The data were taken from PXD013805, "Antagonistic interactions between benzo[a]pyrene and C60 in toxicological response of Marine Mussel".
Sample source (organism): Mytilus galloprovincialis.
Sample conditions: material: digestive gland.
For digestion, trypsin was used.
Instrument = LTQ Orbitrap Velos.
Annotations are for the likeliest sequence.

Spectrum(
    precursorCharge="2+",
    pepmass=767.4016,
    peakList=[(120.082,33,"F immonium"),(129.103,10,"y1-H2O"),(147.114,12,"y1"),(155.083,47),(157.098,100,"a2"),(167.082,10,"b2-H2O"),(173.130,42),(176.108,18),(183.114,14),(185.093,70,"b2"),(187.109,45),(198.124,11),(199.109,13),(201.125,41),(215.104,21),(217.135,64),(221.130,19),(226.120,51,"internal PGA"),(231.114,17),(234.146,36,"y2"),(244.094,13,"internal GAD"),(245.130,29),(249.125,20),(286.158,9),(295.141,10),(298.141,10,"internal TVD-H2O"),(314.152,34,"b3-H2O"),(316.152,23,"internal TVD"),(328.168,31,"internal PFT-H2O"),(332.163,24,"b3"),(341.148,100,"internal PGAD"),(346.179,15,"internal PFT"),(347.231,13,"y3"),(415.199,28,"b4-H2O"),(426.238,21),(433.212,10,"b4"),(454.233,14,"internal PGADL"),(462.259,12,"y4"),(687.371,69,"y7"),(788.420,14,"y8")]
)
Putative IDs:
1. SPFTVDVTPGADLSK 99%
Calculated monoisotopic mass: 1532.7722 Da | Protein: Calponin-homology (CH) domain-containing protein (MGAL_10B092334B, A0A8B6CEG0) | Residues: 1088-1102 | Protein's organism: Mytilus galloprovincialis